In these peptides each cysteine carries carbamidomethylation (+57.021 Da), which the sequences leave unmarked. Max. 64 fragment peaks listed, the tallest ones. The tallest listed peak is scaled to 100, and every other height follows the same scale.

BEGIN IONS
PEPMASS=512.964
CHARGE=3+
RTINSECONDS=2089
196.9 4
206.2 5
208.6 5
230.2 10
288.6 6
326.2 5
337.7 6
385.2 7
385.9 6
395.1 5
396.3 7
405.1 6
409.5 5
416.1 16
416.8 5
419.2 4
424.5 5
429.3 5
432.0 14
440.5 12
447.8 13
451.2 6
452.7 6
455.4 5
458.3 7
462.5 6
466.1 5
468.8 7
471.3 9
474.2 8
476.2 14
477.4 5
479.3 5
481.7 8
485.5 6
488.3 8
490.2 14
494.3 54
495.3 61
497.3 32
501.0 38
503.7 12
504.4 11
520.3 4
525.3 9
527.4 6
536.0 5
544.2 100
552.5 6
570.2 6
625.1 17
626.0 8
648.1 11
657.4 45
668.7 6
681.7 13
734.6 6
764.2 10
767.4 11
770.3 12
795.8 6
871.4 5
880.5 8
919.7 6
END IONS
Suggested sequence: TKVSYSTLLQQLR [confident, 99%]
Chemical formula: C68H117N19O21; Calculated mass: 1535.8671 Da; Cleavages seen: 7 of 12; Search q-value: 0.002; Source protein: Mannose-specific adhesin, LPXTG-motif cell wall anchor (msa, F9UN23); Position in protein: 244-256; Organism: Lactiplantibacillus plantarum; Measured neutral mass: 1535.870 Da
Ions assigned: y4 544.2, y5 657.4, b9²⁺ 497.3, b11²⁺ 625.1, b4 or y3 416.1, b12²⁺ 681.7, y6 770.3, b8²⁺ 440.5, b7 767.4, b2 230.2, b9-H2O²⁺ 488.3, b8 880.5, y6²⁺ 385.9, y7 871.4

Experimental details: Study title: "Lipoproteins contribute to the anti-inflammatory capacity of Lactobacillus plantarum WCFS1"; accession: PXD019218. Organism of origin: Lactiplantibacillus plantarum WCFS1. Lactobacillus plantarum WCFS1 wild type and its lgt (prolipoprotein diacylglyceryl transferase) deletion mutant were compared by proteomics of culture supernatant proteins. The aim was to see how loss of lipoprotein acylation changes the secreted proteins, including release of lipoproteins. Recorded for this sample: strain: WCFS1; material: culture supernatant proteins; medium: chemically defined medium; extract: TCA precipitation, SDS-PAGE gel slices; genotype: lgt deletion mutant; fraction: gel slice 1. Protease: trypsin. Mass spectrometer: LTQ Orbitrap. Fragmentation method: CID. The fragment scans are low resolution (about ±0.5 m/z).